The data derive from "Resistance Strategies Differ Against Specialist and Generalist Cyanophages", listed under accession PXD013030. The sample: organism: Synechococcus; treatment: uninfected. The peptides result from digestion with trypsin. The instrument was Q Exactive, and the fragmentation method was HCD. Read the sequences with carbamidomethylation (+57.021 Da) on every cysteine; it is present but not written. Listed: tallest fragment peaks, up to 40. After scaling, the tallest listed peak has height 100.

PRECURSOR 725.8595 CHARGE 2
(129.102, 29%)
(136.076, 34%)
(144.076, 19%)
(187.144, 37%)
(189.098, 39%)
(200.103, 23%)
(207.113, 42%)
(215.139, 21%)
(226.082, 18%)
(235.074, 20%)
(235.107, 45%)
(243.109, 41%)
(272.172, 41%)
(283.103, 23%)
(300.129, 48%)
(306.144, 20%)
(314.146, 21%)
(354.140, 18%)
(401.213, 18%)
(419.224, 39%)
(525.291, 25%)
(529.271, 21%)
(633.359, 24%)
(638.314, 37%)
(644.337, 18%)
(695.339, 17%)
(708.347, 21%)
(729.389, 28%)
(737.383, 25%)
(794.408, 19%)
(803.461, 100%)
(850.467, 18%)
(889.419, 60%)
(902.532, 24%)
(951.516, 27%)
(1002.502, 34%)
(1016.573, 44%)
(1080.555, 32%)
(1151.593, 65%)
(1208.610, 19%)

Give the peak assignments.
* 187.144 = a(2)
* 215.139 = b(2)
* 272.172 = y(2)
* 401.213 = y(3)
* 529.271 = y(4)
* 729.389 = y(6)
* 889.419 = y(7)
* 1002.502 = y(8)

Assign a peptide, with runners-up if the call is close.
TLSM[Oxidation]ICSIQEPR [highly likely, 90%]

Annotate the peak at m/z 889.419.
m/z 889.419, ion y(7), the last 7 residues (CSIQEPR), charge 1+.